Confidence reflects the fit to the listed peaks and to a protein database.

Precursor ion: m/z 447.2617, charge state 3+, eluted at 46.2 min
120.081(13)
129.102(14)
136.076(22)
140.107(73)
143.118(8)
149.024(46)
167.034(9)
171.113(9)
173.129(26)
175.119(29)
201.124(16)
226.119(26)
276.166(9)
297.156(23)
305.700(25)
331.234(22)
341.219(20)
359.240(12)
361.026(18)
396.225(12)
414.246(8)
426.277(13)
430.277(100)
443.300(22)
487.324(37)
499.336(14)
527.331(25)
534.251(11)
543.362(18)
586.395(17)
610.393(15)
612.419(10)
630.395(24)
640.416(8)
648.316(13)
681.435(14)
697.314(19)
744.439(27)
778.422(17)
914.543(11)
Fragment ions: y1 = 175.119, y2 = 359.240, y3 = 430.277, y4 = 543.362, y5 = 630.395, y6 = 744.439, y8 = 914.543, b2 = 201.124, a2 = 173.129, PQA internal = 297.156, PQAV internal = 396.225
Candidates:
  LSPQAVNSIAK(+56.03)R, probability 90%
Elemental formula: C58H102N18O18
Calculated monoisotopic mass: 1338.7619 Da
Bond coverage: 8 of 11
Protein match: Sorcin (SRI, P30626)
Protein's organism: Homo sapiens

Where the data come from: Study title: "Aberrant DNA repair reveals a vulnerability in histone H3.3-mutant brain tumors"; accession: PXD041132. organism=Homo sapiens. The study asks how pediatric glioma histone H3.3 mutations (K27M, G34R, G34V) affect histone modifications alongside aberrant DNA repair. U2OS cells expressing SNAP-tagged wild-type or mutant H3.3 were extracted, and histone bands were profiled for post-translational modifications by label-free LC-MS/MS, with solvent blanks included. Conditions of this sample: strain: U2OS; material: cells (histone gel bands from total extract). Proteins were subjected to digestion with trypsin. Acquired on Q Exactive HF with HCD.